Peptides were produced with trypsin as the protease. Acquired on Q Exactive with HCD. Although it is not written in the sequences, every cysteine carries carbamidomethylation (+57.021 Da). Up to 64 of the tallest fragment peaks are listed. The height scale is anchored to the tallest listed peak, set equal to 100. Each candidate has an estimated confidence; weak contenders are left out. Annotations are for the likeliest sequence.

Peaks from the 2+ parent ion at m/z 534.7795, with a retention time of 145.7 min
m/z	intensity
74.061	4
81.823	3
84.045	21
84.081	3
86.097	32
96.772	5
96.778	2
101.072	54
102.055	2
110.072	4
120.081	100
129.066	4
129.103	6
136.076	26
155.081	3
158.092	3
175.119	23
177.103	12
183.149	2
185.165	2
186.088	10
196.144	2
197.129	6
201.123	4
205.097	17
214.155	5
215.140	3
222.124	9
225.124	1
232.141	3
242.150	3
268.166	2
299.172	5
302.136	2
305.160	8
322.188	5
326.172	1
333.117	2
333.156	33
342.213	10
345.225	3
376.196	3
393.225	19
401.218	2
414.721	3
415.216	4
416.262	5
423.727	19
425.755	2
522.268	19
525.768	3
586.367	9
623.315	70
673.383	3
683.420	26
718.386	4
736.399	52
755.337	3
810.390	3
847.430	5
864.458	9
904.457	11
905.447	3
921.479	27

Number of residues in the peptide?
Number of residues: 9.

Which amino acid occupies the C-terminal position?
R, that is, arginine.

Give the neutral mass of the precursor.
1067.544 Da, found by subtracting 1.00728 from the m/z and multiplying the difference by 2.

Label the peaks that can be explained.
175.119 → y1
322.188 → y2
393.225 → y3
522.268 → y4
623.315 → y5
736.399 → y6
864.458 → y7
921.479 → y8
205.097 → b2
333.156 → b3
158.092 → y1-NH3
376.196 → y3-NH3
718.386 → y6-H2O
847.430 → y7-NH3
423.727 → y7-H2O++
904.457 → y8-NH3
177.103 → a2
305.160 → a3
525.768 → precursor-H2O++
186.088 → internal-GQ
197.129 → internal-LT-H2O
214.155 → internal-QL-CO
215.140 → internal-LT
242.150 → internal-QL
299.172 → internal-GQL
302.136 → internal-TEA
415.216 → internal-LTEA
74.061 → immonium T
84.045 → immonium E-H2O
86.097 → immonium L/I
101.072 → immonium Q
102.055 → immonium E
120.081 → immonium F

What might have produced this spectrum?
1) FGQLTEAFR	99%

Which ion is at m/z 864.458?
The signal at m/z 864.458 corresponds to y7, namely the last 7 residues (QLTEAFR), charge 1+.

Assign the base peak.
The ion at m/z 120.081 is immonium F, corresponding to the immonium ion of phenylalanine.